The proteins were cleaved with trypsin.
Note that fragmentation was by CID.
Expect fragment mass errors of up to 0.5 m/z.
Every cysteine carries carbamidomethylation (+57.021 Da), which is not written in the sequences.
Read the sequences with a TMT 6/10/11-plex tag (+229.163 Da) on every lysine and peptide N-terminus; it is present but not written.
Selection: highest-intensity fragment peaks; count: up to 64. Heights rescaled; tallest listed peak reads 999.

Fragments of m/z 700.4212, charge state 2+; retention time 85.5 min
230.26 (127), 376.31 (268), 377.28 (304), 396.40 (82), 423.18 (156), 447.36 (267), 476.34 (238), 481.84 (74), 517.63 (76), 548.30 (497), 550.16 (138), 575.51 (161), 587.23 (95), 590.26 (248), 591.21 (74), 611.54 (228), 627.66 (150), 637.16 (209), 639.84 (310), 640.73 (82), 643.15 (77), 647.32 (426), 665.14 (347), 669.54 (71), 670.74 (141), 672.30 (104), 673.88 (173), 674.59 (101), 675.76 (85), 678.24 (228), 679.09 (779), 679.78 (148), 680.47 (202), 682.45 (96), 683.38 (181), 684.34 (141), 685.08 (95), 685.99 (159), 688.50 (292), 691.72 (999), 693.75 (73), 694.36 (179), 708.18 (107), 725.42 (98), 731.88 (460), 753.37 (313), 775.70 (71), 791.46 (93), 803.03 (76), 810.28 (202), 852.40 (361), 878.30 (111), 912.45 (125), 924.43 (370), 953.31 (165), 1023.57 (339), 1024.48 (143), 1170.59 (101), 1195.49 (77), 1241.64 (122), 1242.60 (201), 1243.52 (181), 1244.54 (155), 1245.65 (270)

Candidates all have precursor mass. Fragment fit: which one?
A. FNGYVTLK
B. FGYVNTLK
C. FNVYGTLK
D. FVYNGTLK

FVYNGTLK, option D.

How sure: almost certain
Peak identities:
| m/z | ion |
|---|---|
| 691.72 | precursor-H2O 2+ |
| 647.32 | y4 |
| 924.43 | y6 |
| 1023.57 | y7 |
| 753.37 | b4 |
| 377.28 | b1 |
| 376.31 | y1 |
| 590.26 | y3 |
| 476.34 | b2 |
| 611.54 | a3 |
| 810.28 | b5 |
| 591.21 | y3 M+1 |